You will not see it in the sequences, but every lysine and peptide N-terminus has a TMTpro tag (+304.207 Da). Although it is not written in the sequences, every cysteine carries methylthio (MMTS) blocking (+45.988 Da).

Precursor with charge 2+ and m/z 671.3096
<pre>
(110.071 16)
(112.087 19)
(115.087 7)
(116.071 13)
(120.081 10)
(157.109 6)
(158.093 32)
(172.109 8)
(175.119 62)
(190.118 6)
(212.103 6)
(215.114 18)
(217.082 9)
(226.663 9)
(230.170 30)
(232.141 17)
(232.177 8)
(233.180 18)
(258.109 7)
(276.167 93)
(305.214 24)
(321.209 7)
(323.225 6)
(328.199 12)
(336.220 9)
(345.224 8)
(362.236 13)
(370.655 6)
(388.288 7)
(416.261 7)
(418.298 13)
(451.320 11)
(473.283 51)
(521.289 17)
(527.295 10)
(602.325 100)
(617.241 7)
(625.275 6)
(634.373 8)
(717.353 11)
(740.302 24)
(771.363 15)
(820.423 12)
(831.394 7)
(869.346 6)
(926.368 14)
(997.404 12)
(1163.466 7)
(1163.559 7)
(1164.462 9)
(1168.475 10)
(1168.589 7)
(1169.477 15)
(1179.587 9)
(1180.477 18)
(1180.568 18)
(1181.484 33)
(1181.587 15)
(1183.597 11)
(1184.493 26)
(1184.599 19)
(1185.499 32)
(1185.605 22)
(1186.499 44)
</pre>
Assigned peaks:
112.09: immonium R-NH3
157.11: y1-H2O
158.09: y1-NH3
175.12: y1
215.11: y2-NH3
232.14: y2
258.11: int EGA
305.21: cleaved tag
328.20: y3-NH3
345.22: y3
362.24: b1
416.26: y4
473.28: y5
602.33: y6
625.28: b3
717.35: y7
740.30: b4
831.39: y8
869.35: b5
926.37: b6
997.40: b7
Interpretation: GCNDEGALGR
Reliability: confident
Modified residues: only the fixed ones | Elemental formula: C46[13C]7H89N15[15N]2O19S2 | Calculated mass: 1340.6138 Da | Error: -6.8 ppm | Explained intensity: 41% | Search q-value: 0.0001 | Species: Homo sapiens | Precursor neutral mass: 1340.605 Da

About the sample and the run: Derived from Homo sapiens. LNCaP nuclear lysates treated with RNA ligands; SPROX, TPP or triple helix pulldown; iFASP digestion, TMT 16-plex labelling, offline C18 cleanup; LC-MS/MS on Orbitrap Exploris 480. Sample details: strain: LNCaP; material: nuclear lysate. The digestion used trypsin. Fragmentation was carried out by HCD, with Orbitrap Exploris 480 as the instrument.